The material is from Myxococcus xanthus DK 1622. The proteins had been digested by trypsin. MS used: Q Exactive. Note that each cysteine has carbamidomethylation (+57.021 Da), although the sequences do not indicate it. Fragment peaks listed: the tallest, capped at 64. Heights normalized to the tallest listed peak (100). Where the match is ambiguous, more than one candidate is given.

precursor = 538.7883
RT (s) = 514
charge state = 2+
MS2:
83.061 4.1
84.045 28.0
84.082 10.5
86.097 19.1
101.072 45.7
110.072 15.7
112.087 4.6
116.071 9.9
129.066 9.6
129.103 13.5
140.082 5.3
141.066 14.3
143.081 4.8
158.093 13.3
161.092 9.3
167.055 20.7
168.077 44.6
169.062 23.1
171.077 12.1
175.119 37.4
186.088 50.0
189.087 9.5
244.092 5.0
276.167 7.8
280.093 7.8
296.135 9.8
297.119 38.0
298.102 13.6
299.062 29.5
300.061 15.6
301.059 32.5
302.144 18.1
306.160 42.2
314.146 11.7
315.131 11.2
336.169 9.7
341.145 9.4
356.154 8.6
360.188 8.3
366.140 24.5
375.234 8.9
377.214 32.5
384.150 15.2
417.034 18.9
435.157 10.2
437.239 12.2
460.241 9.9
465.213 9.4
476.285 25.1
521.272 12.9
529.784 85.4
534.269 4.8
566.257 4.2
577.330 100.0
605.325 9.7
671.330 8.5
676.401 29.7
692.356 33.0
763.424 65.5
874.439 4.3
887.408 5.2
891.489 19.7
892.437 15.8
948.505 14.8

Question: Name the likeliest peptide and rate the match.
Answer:
1. QGQSVTVTTR (confident, 99%)

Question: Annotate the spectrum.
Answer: 84.045 = Q-NH3 immonium | 101.072 = a1 | 112.087 = R-NH3 immonium | 158.093 = a2 | 168.077 = b2-H2O | 169.062 = b2-NH3 | 175.119 = y1 | 186.088 = b2 | 276.167 = y2 | 296.135 = b3-H2O | 297.119 = b3-NH3 | 314.146 = b3 | 360.188 = y3-NH3 | 377.214 = y3 | 384.150 = b4-NH3 | 437.239 = y8-H2O^2+ | 476.285 = y4 | 529.784 = parent-H2O^2+ | 577.330 = y5 | 676.401 = y6 | 763.424 = y7 | 891.489 = y8 | 948.505 = y9

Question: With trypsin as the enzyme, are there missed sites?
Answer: None were missed.

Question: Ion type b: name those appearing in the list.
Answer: b2 and b3.

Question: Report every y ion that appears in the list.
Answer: y1, y2, y3, y4, y5, y6, y7, y8 and y9.

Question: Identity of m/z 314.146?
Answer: The signal at m/z 314.146 is annotated b3: the first 3 residues (QGQ), charge 1+.